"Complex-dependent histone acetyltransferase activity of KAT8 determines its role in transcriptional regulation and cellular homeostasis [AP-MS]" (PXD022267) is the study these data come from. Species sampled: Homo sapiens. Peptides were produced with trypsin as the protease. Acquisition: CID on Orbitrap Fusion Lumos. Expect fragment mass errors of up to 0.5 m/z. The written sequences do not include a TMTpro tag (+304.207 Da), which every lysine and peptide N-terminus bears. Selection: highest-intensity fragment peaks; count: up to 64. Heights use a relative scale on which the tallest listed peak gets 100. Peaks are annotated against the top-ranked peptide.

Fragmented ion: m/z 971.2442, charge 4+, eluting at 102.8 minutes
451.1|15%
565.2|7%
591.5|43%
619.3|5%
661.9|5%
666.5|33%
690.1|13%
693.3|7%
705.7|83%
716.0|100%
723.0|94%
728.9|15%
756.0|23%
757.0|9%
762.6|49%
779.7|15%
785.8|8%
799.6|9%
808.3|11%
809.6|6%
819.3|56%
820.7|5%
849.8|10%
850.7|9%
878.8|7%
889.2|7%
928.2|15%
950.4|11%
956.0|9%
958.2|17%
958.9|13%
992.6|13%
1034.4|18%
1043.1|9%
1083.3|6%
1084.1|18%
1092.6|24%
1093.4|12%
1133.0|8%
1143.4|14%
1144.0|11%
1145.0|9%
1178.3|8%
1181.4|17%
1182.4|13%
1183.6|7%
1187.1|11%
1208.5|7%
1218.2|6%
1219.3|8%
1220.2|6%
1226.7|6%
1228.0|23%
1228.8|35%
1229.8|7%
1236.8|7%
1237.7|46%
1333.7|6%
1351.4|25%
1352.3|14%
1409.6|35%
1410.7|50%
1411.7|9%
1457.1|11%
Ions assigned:
451.1	y1
693.3	y3
808.3	y4
1181.4	y7
591.5	y7^2+
1409.6	y9
705.7	y9^2+
756.0	y10^2+
799.6	y11^2+
849.8	y12^2+
950.4	y14^2+
1226.7	y19^2+
1333.7	y21^2+
565.2	b7^2+
666.5	b9^2+
716.0	b10^2+
820.7	b12^2+
928.2	b14^2+
992.6	b15^2+
1043.1	b16^2+
1092.6	b17^2+
1143.4	b18^2+
1351.4	b22^2+
1228.0	b20-H2O^2+
1182.4	y7 iso1
Shortlist:
1. QHESTIESDVPIDVETVTSTPMPLYDNQK: 0.98
Modifications: only the fixed ones
Chemical formula: C156[13C]14H271N37[15N]4O59S
Monoisotopic mass: 3880.9538 Da
Precursor error: -1.6 ppm
Share of listed intensity explained: 46%
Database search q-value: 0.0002
Taxon: Homo sapiens
Residues the ladder does not order: Q1-E7, P11-I12, D13-V14, P21-M22, P23-Y25, N27-Q28